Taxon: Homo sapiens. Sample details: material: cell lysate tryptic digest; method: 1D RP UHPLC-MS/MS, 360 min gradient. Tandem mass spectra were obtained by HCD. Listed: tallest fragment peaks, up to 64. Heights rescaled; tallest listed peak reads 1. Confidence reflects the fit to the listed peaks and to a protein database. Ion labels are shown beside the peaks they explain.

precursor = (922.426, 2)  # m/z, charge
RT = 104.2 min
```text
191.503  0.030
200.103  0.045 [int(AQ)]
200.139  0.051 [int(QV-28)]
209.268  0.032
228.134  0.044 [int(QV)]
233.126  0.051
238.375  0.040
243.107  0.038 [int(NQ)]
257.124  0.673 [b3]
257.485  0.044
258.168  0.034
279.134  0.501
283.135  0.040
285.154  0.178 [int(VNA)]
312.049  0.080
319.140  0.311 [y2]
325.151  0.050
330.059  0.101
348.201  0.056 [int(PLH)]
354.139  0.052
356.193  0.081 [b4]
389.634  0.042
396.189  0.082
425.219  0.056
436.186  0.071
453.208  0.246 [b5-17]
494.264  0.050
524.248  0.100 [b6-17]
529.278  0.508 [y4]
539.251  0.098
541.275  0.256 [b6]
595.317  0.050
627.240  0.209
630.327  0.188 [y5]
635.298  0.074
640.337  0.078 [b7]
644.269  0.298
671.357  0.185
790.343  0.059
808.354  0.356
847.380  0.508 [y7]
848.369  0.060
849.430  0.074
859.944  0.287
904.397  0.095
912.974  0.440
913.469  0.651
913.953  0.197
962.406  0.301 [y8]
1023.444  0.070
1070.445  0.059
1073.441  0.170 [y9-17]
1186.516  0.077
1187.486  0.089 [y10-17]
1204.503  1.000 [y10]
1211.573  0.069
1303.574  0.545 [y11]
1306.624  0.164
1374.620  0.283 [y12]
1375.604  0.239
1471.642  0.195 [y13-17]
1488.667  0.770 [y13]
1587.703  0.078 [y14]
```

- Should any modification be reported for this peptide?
  Yes. To report: deamidation on N10 and carbamidomethylation on C12.

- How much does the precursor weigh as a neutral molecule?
  Neutral mass = 2 × (m/z − 1.00728) = 1842.837 Da.

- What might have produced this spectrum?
  GAQVNAVNQN[Deamidated]GC[Carbamidomethyl]TPLHY - 99%